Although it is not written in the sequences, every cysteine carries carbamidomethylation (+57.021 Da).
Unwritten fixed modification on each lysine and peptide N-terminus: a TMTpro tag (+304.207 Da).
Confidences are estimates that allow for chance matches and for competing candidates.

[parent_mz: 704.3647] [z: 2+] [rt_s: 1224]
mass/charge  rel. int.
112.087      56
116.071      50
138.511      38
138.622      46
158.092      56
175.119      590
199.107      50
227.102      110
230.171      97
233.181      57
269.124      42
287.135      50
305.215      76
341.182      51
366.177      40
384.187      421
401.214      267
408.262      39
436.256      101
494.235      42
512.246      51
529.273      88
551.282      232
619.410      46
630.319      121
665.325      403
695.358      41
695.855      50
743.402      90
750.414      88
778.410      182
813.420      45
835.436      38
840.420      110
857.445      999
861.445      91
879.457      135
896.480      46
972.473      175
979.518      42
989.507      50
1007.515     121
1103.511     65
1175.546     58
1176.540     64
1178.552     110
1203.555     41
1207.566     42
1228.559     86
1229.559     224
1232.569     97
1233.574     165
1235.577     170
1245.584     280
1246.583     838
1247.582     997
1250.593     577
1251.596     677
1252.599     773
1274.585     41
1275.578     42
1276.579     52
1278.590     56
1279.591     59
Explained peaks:
857.445: y7
175.119: y1
384.187: y3-NH3
665.325: b3
401.214: y3
551.282: b2
778.410: b4
972.473: y8
879.457: b5
630.319: y5
1007.515: b6
227.102: int. PE
840.420: y7-NH3
436.256: b1
861.445: b5-H2O
743.402: y6
750.414: a4
529.273: y4
305.215: intact tag
112.087: immonium R-NH3
158.092: y1-NH3
512.246: y4-NH3
695.855: precursor-NH3++
989.507: b6-H2O
287.135: y2-NH3
199.107: int. PE-CO
979.518: a6
695.358: precursor-H2O++
408.262: a1
Sequences that fit:
* MDNITQPER (confidence 99%)
Modified residues: only the fixed ones
Formula: C52[13C]7H99N15[15N]2O20S
Calculated mass: 1406.7149 Da
Precursor mass error: -0.0 ppm
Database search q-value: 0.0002
From protein: Importin-11 (IPO11, Q9UI26)
Residues: 836-844
Taxon: Homo sapiens
Measured neutral mass: 1406.715 Da
Order not fixed by the main ion series: P7-E8

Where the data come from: Taxon: Homo sapiens. Recorded for this sample: material: cells. The proteins were cleaved with trypsin. Fragmentation type: HCD.